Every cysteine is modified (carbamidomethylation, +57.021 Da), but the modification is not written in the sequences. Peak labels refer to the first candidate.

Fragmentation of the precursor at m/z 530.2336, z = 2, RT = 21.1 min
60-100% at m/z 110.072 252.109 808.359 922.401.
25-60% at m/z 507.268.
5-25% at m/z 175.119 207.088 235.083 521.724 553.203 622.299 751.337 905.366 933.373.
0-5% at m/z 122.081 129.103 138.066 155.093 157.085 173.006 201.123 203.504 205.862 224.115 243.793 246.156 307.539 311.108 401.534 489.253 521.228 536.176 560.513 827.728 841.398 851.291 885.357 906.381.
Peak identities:
ion	m/z
H immonium	110.07
y1	175.12
a2	224.12
b2-NH3	235.08
y2	246.16
b2	252.11
y4	507.27
precursor-H2O++	521.23
precursor-NH3++	521.72
b5-NH3	536.18
b5	553.20
y5	622.30
y6	751.34
y7	808.36
b8	885.36
y8	922.40
Match: HNGEDNFAR
Estimated probability: 0.99
Mods: none | Formula: C43H62N16O16 | Monoisotopic mass: 1058.4530 Da | Precursor mass error: -0.3 ppm | Source protein: Tyrosine-protein phosphatase non-receptor type 12 (PTPN12, Q05209) | Location: 22-30 | Organism: Homo sapiens | Measured neutral mass: 1058.453 Da

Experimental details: The sample derives from Homo sapiens. The experiment used HCD for fragmentation.